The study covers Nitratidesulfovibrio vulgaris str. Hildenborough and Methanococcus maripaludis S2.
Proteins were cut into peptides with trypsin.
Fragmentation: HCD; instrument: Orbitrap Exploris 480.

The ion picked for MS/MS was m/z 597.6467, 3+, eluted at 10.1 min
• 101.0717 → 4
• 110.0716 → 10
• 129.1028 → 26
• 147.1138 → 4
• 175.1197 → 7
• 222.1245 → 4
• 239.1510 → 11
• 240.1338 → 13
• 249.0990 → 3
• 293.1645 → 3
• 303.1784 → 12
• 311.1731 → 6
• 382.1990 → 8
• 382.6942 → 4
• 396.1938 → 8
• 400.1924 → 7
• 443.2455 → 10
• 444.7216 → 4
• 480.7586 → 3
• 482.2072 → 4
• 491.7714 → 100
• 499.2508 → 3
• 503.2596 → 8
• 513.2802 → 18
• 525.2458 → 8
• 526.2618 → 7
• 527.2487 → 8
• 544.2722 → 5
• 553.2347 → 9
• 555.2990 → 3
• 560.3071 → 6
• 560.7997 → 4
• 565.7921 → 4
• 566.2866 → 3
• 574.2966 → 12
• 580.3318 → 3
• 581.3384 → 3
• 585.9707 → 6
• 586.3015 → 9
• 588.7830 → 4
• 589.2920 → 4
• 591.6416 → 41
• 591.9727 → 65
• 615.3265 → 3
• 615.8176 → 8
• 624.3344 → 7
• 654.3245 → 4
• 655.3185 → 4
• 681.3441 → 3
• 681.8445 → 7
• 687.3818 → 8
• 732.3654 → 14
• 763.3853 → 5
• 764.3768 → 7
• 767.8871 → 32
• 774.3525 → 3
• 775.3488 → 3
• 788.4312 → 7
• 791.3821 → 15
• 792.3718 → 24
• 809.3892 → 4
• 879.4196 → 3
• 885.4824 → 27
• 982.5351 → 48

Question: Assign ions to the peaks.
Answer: 101.07 a1, 110.07 immonium H, 175.12 y1, 239.15 b2-H2O, 240.13 b2-NH3, 303.18 y2, 311.17 b3-NH3, 396.19 b7-H2O++, 443.25 y8++, 444.72 b8-H2O++, 491.77 y9++, 503.26 y4, 526.26 b5-H2O, 527.25 b5-NH3, 544.27 b5, 574.30 y5, 591.64 parent-H2O+++, 591.97 parent-NH3+++, 615.33 y11-H2O++, 615.82 y11-NH3++, 624.33 y11++, 654.32 b6-H2O, 681.84 y12++, 687.38 y6, 732.37 y13++, 767.89 y14++, 788.43 y7, 791.38 b7-H2O, 792.37 b7-NH3, 809.39 b7, 885.48 y8, 982.54 y9

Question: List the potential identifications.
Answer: QKATDQHPPTLAAEQR - 99%